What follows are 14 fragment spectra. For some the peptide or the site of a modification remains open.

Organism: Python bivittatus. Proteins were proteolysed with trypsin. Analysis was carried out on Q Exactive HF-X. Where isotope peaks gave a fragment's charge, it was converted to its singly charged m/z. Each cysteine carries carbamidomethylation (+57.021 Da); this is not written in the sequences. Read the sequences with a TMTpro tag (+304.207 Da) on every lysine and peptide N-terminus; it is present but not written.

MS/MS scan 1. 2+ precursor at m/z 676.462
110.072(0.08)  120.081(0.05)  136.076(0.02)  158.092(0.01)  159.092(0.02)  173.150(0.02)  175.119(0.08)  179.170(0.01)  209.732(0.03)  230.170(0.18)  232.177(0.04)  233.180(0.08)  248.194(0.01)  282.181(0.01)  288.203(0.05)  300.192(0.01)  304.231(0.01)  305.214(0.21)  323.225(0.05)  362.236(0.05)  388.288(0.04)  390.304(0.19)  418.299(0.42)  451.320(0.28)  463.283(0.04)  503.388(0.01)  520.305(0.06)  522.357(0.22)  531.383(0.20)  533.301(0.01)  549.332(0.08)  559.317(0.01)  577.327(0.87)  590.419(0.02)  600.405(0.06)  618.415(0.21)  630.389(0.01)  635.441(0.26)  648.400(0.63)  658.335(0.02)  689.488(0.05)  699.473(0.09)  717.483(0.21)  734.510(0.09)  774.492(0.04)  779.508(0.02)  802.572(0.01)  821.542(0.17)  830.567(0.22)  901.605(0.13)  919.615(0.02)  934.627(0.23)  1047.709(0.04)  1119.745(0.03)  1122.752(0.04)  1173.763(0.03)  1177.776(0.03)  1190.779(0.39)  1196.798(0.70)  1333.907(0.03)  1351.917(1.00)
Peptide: LISVLAK
Conf.: moderate
Other contenders: ILSVLAK [very low]
Interpreted peaks (first sequence): {"internal ISV-H2O": 282.181, "internal ISV": 300.192, "whole tag": 305.214, "a1": 390.304, "b1": 418.299, "y1": 451.320, "a2": 503.388, "y2": 522.357, "b2": 531.383, "a3": 590.419, "b3-H2O": 600.405, "b3": 618.415, "y3": 635.441, "a4": 689.488, "b4-H2O": 699.473, "b4": 717.483, "y4": 734.510, "a5": 802.572, "y5": 821.542, "b5": 830.567, "b6": 901.605, "y6": 934.627, "precursor": 1351.917}

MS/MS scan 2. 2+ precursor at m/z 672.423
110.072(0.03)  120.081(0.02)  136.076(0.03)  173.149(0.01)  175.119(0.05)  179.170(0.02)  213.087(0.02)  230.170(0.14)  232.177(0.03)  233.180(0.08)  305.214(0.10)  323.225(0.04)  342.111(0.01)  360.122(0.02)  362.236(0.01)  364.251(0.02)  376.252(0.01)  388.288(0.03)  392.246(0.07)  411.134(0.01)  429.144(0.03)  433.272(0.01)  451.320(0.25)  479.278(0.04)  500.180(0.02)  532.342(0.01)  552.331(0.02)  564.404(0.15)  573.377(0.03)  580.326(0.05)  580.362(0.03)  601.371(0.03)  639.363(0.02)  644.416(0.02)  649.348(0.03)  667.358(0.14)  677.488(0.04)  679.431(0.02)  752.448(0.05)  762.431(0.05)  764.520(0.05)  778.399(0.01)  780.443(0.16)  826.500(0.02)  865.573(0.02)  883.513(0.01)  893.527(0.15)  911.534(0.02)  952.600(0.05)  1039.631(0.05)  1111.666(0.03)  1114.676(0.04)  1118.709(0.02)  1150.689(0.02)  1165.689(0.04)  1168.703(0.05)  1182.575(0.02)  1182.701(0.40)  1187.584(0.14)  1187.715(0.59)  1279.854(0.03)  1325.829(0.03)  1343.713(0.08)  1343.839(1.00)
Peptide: SSTSILK
Conf.: high
PTMs: only the fixed ones | Molecular formula: C47[13C]14H108N10[15N]4O18 | Stretches of unproven order: none
Interpreted peaks: {"whole tag": 305.214, "a1": 364.251, "b1": 392.246, "y1": 451.320, "b2": 479.278, "a3": 552.331, "y2": 564.404, "b3": 580.326, "a4": 639.363, "b4-H2O": 649.348, "b4": 667.358, "y3": 677.488, "a5": 752.448, "b5-H2O": 762.431, "y4": 764.520, "b5": 780.443, "y5": 865.573, "b6": 893.527, "y6": 952.600, "precursor": 1343.839}

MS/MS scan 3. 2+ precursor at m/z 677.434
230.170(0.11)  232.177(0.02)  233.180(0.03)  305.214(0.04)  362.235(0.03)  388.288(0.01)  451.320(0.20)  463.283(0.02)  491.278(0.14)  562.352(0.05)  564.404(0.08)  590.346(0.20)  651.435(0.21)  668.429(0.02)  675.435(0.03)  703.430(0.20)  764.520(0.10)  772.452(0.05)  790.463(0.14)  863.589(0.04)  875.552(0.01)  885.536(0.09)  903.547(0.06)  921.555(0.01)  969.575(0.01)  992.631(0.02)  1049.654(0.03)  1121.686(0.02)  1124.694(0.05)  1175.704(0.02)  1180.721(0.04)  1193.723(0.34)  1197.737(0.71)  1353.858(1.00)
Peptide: GEVISIK
Conf.: very high
PTMs: only the fixed ones | Molecular formula: C49[13C]14H110N10[15N]4O17 | Stretches of unproven order: none
Interpreted peaks: {"whole tag": 305.214, "b1": 362.235, "y1": 451.320, "a2": 463.283, "b2": 491.278, "a3": 562.352, "y2": 564.404, "b3": 590.346, "y3": 651.435, "precursor-H2O++": 668.429, "a4": 675.435, "b4": 703.430, "y4": 764.520, "b5-H2O": 772.452, "b5": 790.463, "y5": 863.589, "a6": 875.552, "b6-H2O": 885.536, "b6": 903.547, "y6": 992.631, "precursor": 1353.858}

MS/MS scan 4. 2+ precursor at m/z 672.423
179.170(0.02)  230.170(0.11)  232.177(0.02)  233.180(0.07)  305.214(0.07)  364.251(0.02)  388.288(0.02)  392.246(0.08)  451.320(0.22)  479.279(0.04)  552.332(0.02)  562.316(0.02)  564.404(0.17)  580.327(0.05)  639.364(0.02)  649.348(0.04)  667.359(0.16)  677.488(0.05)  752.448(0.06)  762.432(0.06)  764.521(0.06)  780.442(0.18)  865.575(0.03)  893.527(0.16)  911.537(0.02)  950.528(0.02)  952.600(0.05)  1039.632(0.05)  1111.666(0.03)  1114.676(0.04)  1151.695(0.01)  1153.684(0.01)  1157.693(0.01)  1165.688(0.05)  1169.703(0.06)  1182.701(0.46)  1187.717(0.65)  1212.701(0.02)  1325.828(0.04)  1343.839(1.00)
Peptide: SSTSILK
Conf.: very high
PTMs: only the fixed ones | Molecular formula: C47[13C]14H108N10[15N]4O18 | Stretches of unproven order: none
Interpreted peaks: {"whole tag": 305.214, "a1": 364.251, "b1": 392.246, "y1": 451.320, "b2": 479.279, "a3": 552.332, "b3-H2O": 562.316, "y2": 564.404, "b3": 580.327, "a4": 639.364, "b4-H2O": 649.348, "b4": 667.359, "y3": 677.488, "a5": 752.448, "b5-H2O": 762.432, "y4": 764.521, "b5": 780.442, "y5": 865.575, "b6": 893.527, "y6": 952.600, "precursor": 1343.839}

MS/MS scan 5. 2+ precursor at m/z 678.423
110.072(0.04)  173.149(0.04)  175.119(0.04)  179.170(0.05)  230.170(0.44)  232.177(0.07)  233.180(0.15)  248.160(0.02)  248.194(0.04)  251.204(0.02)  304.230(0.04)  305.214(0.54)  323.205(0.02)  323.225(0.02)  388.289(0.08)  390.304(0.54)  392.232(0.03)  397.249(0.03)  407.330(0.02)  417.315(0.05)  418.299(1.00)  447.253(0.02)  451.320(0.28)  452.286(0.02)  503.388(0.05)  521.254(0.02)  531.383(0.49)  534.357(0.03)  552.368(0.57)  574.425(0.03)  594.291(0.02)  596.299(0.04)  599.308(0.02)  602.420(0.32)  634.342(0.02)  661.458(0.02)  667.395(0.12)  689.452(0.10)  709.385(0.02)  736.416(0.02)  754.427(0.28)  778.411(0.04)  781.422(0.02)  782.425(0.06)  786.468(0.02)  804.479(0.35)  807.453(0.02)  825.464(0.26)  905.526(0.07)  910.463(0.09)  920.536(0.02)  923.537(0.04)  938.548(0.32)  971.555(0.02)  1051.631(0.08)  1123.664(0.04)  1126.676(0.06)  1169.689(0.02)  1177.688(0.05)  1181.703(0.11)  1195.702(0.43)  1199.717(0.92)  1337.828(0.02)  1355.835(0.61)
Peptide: ILASDTK
Conf.: high
PTMs: only the fixed ones | Molecular formula: C48[13C]14H108N10[15N]4O18 | Stretches of unproven order: none
Interpreted peaks: {"whole tag": 305.214, "a1": 390.304, "b1": 418.299, "y1": 451.320, "a2": 503.388, "b2": 531.383, "y2-H2O": 534.357, "y2": 552.368, "a3": 574.425, "b3": 602.420, "a4": 661.458, "y3": 667.395, "b4": 689.452, "y4-H2O": 736.416, "y4": 754.427, "b5-H2O": 786.468, "b5": 804.479, "y5-H2O": 807.453, "y5": 825.464, "b6": 905.526, "y6-H2O": 920.536, "y6": 938.548, "precursor": 1355.835}

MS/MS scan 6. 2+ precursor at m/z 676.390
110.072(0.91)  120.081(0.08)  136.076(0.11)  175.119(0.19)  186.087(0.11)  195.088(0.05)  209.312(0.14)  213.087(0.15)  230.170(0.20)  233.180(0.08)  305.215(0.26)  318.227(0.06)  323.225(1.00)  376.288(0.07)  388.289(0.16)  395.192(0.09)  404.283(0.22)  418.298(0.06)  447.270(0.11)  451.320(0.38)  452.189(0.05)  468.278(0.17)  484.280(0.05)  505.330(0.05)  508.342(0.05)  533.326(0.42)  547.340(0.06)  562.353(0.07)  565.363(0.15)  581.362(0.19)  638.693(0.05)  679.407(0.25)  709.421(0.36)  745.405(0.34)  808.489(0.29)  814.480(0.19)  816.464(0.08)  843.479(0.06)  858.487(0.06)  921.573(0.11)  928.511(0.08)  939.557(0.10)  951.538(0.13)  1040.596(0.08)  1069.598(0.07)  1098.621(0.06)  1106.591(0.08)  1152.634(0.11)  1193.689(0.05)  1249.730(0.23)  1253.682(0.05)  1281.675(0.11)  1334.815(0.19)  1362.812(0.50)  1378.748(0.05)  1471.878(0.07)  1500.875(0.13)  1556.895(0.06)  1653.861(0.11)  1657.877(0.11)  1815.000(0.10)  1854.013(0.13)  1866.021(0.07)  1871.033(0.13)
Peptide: no reliable match

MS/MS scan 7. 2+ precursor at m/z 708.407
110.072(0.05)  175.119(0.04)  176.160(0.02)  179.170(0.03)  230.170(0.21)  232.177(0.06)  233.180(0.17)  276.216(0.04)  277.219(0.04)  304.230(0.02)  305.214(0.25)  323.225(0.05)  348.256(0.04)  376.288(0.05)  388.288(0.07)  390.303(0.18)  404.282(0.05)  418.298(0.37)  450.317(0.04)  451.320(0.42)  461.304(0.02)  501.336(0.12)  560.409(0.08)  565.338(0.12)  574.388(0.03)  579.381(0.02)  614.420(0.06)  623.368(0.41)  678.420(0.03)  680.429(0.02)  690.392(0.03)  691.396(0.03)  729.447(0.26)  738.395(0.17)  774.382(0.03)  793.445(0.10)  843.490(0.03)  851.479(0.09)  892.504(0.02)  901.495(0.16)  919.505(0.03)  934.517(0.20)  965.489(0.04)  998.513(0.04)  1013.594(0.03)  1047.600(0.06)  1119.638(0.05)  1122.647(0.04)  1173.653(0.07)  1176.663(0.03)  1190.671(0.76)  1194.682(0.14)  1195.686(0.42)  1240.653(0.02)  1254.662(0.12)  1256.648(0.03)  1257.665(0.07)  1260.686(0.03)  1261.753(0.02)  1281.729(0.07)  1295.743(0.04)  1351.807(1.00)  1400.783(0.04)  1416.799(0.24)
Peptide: LM[+15.9949]IDGDK
Conf.: high
PTMs: oxidation on M2 | Molecular formula: C49[13C]14H108N10[15N]4O19S | Stretches of unproven order: G5-D6
Interpreted peaks: {"whole tag": 305.214, "a1": 390.303, "b1": 418.298, "y1": 451.320, "b2-CH4SO": 501.336, "b2": 565.338, "b3-CH4SO": 614.420, "y3": 623.368, "b3": 678.420, "b4-CH4SO": 729.447, "y4": 738.395, "b4": 793.445, "y5": 851.479, "b6-CH4SO": 901.495, "y6-CH4SO": 934.517, "b6": 965.489, "y6": 998.513}

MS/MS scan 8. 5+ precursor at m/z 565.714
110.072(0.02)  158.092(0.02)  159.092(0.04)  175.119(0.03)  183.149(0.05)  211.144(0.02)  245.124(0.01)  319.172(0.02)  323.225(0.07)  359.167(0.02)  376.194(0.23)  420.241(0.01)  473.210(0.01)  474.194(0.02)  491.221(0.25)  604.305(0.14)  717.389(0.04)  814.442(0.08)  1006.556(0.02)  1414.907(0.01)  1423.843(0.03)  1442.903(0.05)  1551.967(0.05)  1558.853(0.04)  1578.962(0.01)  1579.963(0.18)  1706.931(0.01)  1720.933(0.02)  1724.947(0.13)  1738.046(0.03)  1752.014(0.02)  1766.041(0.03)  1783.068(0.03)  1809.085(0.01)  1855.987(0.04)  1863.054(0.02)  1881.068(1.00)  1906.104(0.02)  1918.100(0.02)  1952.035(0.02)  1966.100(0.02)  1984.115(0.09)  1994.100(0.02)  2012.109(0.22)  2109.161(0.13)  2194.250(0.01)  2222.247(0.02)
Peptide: no confident match

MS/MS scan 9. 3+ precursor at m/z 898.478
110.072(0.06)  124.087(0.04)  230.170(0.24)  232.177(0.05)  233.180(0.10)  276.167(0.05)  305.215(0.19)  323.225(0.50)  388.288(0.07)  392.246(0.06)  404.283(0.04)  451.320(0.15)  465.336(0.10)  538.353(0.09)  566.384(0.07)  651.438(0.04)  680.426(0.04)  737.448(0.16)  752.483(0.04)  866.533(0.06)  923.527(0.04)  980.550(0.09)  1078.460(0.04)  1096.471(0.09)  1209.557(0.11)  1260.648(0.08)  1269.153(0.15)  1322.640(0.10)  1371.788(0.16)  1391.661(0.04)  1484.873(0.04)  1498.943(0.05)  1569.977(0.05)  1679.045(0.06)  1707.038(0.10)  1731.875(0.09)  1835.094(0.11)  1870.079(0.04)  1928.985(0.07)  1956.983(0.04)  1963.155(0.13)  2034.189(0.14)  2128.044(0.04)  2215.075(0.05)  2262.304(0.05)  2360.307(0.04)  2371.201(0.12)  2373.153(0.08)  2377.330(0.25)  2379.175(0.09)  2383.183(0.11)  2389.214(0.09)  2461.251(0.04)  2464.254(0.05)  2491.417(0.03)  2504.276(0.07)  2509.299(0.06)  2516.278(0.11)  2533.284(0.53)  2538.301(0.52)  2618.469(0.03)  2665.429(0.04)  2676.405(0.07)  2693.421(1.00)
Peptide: no peptide assigned

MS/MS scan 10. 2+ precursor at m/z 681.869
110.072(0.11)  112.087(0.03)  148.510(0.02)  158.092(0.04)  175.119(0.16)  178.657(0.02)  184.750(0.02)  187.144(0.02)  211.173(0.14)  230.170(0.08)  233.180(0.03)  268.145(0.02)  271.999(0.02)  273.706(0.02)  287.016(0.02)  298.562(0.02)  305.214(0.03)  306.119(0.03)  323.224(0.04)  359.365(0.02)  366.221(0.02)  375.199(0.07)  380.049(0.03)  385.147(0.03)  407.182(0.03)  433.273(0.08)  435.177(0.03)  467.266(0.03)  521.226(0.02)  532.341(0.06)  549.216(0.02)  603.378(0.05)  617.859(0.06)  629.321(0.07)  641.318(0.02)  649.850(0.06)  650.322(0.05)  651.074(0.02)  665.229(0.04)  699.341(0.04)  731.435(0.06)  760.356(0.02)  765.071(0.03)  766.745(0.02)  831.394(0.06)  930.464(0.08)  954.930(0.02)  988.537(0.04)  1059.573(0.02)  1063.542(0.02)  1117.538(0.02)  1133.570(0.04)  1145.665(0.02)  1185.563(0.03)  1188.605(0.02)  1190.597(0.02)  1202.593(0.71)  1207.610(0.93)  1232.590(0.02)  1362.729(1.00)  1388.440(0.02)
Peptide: QVAQQEAER
Conf.: high
PTMs: only the fixed ones | Molecular formula: C50[13C]7H96N16[15N]2O20 | Stretches of unproven order: Q5-E6
Interpreted peaks: {"Imm-R-NH3": 112.087, "y1-NH3": 158.092, "y1": 175.119, "whole tag": 305.214, "y3": 375.199, "b1": 433.273, "b2": 532.341, "b3": 603.378, "b4": 731.435, "y6": 760.356, "y7": 831.394, "y8": 930.464, "b6": 988.537, "b7": 1059.573, "precursor": 1362.729}

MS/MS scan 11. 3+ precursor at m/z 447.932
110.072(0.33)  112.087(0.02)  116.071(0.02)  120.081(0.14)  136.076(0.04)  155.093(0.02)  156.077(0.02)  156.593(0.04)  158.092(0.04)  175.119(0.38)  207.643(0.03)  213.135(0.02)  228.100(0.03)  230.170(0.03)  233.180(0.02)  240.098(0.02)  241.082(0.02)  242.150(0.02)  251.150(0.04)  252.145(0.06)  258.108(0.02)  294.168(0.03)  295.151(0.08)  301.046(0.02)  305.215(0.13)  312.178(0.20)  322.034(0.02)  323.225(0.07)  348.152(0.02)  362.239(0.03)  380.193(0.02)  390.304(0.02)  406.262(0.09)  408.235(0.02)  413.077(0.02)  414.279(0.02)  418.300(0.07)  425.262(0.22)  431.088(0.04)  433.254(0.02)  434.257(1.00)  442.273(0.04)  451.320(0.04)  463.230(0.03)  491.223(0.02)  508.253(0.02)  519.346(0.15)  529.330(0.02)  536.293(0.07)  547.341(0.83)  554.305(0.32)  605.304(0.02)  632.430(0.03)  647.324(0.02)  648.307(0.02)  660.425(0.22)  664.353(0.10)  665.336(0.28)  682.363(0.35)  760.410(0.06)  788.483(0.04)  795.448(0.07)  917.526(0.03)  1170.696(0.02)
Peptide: EILQEIHR
Conf.: very high
PTMs: only the fixed ones | Molecular formula: C53[13C]7H101N15[15N]2O17 | Stretches of unproven order: none
Interpreted peaks: {"Imm-H": 110.072, "Imm-R-NH3": 112.087, "y2++": 156.593, "y1-NH3": 158.092, "y1": 175.119, "y3++": 213.135, "internal QE-H2O": 240.098, "internal LQ": 242.150, "internal IH": 251.150, "internal QE": 258.108, "y2-H2O": 294.168, "y2-NH3": 295.151, "whole tag": 305.215, "y2": 312.178, "internal EIH": 380.193, "a1": 406.262, "y3-NH3": 408.235, "y3": 425.262, "b1": 434.257, "internal QEIH": 508.253, "a2": 519.346, "b2-H2O": 529.330, "y4-H2O": 536.293, "b2": 547.341, "y4": 554.305, "a3": 632.430, "b3": 660.425, "y5-H2O": 664.353, "y5-NH3": 665.336, "y5": 682.363, "b4": 788.483, "y6": 795.448, "b5": 917.526}

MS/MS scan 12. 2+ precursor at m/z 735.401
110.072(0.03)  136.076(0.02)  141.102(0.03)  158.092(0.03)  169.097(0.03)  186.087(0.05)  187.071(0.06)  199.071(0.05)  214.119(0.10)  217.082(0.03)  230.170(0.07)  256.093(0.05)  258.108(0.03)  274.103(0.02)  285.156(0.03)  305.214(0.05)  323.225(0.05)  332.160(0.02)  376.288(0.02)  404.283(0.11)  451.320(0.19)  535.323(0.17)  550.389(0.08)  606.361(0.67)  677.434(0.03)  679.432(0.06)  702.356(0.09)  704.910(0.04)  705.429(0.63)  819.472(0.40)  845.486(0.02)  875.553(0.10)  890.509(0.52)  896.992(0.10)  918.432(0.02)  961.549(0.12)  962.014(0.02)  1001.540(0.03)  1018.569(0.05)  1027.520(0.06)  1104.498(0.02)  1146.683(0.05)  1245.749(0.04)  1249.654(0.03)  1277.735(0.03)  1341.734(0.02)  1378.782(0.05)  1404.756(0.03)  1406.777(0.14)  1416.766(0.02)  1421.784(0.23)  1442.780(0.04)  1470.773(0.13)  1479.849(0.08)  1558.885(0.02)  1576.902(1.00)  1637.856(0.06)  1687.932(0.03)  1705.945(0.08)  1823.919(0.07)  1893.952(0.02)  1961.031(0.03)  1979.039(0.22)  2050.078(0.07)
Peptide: unidentified

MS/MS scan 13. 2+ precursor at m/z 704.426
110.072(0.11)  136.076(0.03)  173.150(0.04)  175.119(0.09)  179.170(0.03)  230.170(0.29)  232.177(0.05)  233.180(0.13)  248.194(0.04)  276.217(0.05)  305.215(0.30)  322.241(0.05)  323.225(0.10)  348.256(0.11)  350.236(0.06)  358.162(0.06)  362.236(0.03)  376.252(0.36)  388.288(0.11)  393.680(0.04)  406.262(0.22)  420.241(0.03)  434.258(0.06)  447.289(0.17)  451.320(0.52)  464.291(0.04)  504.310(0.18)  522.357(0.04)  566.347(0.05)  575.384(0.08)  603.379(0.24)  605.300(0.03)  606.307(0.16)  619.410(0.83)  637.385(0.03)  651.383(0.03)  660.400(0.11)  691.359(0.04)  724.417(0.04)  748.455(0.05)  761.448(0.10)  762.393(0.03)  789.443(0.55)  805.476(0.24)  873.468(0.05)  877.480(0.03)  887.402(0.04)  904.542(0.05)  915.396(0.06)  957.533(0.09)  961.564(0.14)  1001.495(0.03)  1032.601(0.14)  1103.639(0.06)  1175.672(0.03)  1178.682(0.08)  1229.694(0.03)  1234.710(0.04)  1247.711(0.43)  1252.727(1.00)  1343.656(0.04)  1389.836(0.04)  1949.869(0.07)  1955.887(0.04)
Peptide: not identified

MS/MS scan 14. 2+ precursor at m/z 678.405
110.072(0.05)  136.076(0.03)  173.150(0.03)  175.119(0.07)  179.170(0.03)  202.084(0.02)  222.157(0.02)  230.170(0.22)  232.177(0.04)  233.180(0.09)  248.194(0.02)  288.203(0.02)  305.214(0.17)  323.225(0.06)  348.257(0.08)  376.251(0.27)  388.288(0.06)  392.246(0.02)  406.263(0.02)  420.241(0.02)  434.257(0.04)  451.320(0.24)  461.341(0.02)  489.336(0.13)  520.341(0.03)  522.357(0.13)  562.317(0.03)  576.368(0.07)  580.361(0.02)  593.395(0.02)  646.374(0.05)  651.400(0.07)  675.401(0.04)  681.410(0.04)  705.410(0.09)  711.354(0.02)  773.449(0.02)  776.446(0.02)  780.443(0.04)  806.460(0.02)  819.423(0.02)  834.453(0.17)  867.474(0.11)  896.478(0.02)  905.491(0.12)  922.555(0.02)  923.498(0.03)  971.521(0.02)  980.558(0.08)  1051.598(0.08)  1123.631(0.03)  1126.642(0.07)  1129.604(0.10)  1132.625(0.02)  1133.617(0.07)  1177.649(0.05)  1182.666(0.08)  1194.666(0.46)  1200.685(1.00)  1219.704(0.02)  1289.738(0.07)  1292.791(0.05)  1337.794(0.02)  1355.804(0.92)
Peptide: ALSEEAK
Conf.: high
PTMs: only the fixed ones | Molecular formula: C47[13C]14H104N10[15N]4O19 | Stretches of unproven order: none
Interpreted peaks: {"whole tag": 305.214, "a1": 348.257, "b1": 376.251, "y1": 451.320, "a2": 461.341, "b2": 489.336, "y2": 522.357, "b3": 576.368, "y3": 651.400, "b4": 705.410, "y4": 780.443, "a5": 806.460, "b5": 834.453, "y5": 867.474, "b6": 905.491, "y6": 980.558, "precursor": 1355.804}